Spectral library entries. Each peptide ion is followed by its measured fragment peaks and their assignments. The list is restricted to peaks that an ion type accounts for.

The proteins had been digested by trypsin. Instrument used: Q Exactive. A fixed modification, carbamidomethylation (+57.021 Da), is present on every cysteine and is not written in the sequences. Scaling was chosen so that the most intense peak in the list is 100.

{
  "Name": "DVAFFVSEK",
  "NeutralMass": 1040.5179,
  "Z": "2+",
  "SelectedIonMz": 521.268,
  "mass": [120.081, 129.102, 130.086, 147.113, 187.108, 191.118, 215.103, 217.083, 219.113, 219.150, 247.144, 258.144, 267.149, 276.156, 286.139, 295.144, 334.176, 345.178, 363.187, 366.182, 462.255, 609.325, 756.389, 827.426],
  "relInt": [33, 10, 6, 11, 100, 10, 25, 2, 12, 3, 2, 4, 5, 4, 4, 7, 1, 1, 22, 11, 9, 10, 5, 12],
  "label": ["imm F", "y1-18", "y1-17", "y1", "a2", "internal-AF-28", "b2", "internal-SE", "internal-AF", "internal-FV-28", "internal-FV", "a3", "internal-FF-28", "y2", "b3", "internal-FF", "internal-FVS", "y3-18", "y3", "internal-AFF", "y4", "y5", "y6", "y7"]
}
Estimated probability: 99%

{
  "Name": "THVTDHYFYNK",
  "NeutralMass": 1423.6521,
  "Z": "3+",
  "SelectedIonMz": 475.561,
  "mass": [110.072, 120.082, 129.103, 130.087, 136.076, 147.113, 209.140, 211.119, 221.104, 225.098, 237.135, 239.114, 244.130, 253.093, 261.157, 278.114, 283.145, 301.128, 311.138, 338.183, 346.162, 354.142, 416.160, 424.218, 427.690, 453.209, 536.245, 554.258, 571.285, 673.298, 691.314],
  "relInt": [100, 23, 62, 23, 94, 20, 8, 3, 3, 3, 3, 39, 4, 6, 12, 3, 16, 3, 3, 10, 7, 2, 3, 3, 3, 14, 4, 6, 4, 3, 4],
  "label": ["imm H", "imm F", "y1-18", "y1-17", "imm Y", "y1", "internal-HV-28", "a2", "b2-18", "internal-DH-28", "internal-HV", "b2", "y2-17", "internal-DH", "y2", "internal-YN", "internal-YF-28", "internal-HY", "internal-YF", "b3", "b6(2+)", "internal-TDH", "internal-DHY", "y3", "b7(2+)", "internal-HVTD", "b5-18", "b5", "y4", "b6-18", "b6"]
}
Estimated probability: 99%

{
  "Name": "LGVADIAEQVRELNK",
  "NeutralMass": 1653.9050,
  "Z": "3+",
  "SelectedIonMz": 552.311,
  "mass": [129.103, 130.087, 143.118, 147.113, 157.098, 171.113, 187.072, 201.088, 201.124, 228.135, 229.118, 261.157, 270.181, 286.139, 300.157, 341.218, 343.164, 600.340, 659.382, 758.446, 886.517, 1015.554, 1069.564, 1086.589, 1199.665, 1385.738],
  "relInt": [71, 17, 28, 26, 25, 39, 11, 6, 40, 22, 14, 41, 11, 14, 18, 8, 13, 6, 16, 13, 18, 37, 20, 100, 5, 15],
  "label": ["y1-18", "y1-17", "a2", "y1", "internal-GV", "b2", "internal-AD", "internal-AE", "internal-DI-28", "internal-QV", "internal-DI", "y2", "b3", "internal-VAD", "internal-ADI", "b4", "internal-GVAD", "y10(2+)", "y5", "y6", "y7", "y8", "y9-17", "y9", "y10", "y12"]
}
Estimated probability: 99%

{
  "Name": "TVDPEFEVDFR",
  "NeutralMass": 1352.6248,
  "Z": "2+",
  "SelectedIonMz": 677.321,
  "mass": [102.055, 112.087, 120.081, 173.129, 175.119, 183.113, 185.092, 199.108, 201.124, 213.087, 215.103, 227.103, 249.124, 277.119, 305.161, 316.152, 322.188, 342.128, 374.172, 420.189, 437.212, 503.213, 536.285, 647.325, 665.323, 812.394, 923.427, 941.433, 1038.488, 1153.531],
  "relInt": [9, 4, 22, 100, 39, 2, 10, 14, 23, 7, 3, 16, 2, 8, 6, 6, 88, 6, 5, 2, 5, 4, 11, 2, 11, 36, 2, 20, 67, 9],
  "label": ["imm E", "imm R-17", "imm F", "a2", "y1", "b2-18", "internal-DP-28", "internal-PE-28", "b2", "internal-DP", "internal-VD", "internal-PE", "internal-EF-28", "internal-EF", "y2-17", "b3", "y2", "internal-DPE", "internal-PEF", "y3-17", "y3", "internal-PEFE", "y4", "y5-18", "y5", "y6", "y7-18", "y7", "y8", "y9"]
}
Estimated probability: 99%